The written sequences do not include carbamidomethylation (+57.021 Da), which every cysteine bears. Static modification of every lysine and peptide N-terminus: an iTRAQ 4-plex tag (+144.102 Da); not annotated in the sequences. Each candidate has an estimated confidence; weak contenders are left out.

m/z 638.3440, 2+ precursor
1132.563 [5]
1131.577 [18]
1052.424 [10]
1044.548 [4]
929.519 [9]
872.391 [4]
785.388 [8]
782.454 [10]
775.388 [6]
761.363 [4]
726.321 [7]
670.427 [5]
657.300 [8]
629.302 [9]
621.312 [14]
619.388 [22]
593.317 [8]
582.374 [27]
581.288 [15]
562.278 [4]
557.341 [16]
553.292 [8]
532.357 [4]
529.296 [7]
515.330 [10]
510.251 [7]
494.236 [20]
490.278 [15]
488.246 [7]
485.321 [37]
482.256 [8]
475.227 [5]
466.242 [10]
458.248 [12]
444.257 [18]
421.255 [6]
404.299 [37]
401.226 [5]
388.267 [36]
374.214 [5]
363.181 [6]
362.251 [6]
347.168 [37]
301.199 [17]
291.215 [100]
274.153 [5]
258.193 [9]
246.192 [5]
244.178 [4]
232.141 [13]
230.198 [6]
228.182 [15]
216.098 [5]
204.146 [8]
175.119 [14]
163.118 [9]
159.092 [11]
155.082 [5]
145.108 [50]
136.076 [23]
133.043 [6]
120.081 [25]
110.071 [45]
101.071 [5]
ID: SDFYSQLK
Reliability: near certain, 99%
Modifications: only the fixed ones
Theoretical neutral mass: 1274.6750 Da
Mass error: -1.2 ppm
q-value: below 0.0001
Taxon: Mus musculus
Precursor neutral mass: 1274.673 Da
Stretches of unproven order: none
Labelled peaks:
1132.563 [5] [?]
1131.577 [18] [?]
1052.424 [10] [?]
1044.548 [4] [y7]
929.519 [9] [y6]
872.391 [4] [b6]
785.388 [8] [?]
782.454 [10] [y5]
775.388 [6] [?]
761.363 [4] [?]
726.321 [7] [b5-H2O]
670.427 [5] [?]
657.300 [8] [b4]
629.302 [9] [a4]
621.312 [14] [?]
619.388 [22] [y4]
593.317 [8] [?]
582.374 [27] [?]
581.288 [15] [?]
562.278 [4] [?]
557.341 [16] [?]
553.292 [8] [?]
532.357 [4] [y3]
529.296 [7] [?]
515.330 [10] [y3-NH3]
510.251 [7] [?]
494.236 [20] [b3]
490.278 [15] [?]
488.246 [7] [?]
485.321 [37] [?]
482.256 [8] [?]
475.227 [5] [?]
466.242 [10] [a3]
458.248 [12] [?]
444.257 [18] [?]
421.255 [6] [?]
404.299 [37] [y2]
401.226 [5] [?]
388.267 [36] [?]
374.214 [5] [?]
363.181 [6] [?]
362.251 [6] [?]
347.168 [37] [b2]
301.199 [17] [?]
291.215 [100] [y1]
274.153 [5] [?]
258.193 [9] [?]
246.192 [5] [?]
244.178 [4] [?]
232.141 [13] [b1]
230.198 [6] [?]
228.182 [15] [?]
216.098 [5] [int. SQ]
204.146 [8] [a1]
175.119 [14] [?]
163.118 [9] [?]
159.092 [11] [?]
155.082 [5] [?]
145.108 [50] [intact tag]
136.076 [23] [Y immonium]
133.043 [6] [?]
120.081 [25] [F immonium]
110.071 [45] [?]
101.071 [5] [Q immonium]

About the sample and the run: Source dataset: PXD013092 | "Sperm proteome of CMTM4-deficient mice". Species sampled: Mus musculus. The proteins had been digested by trypsin. The instrument used was Q Exactive.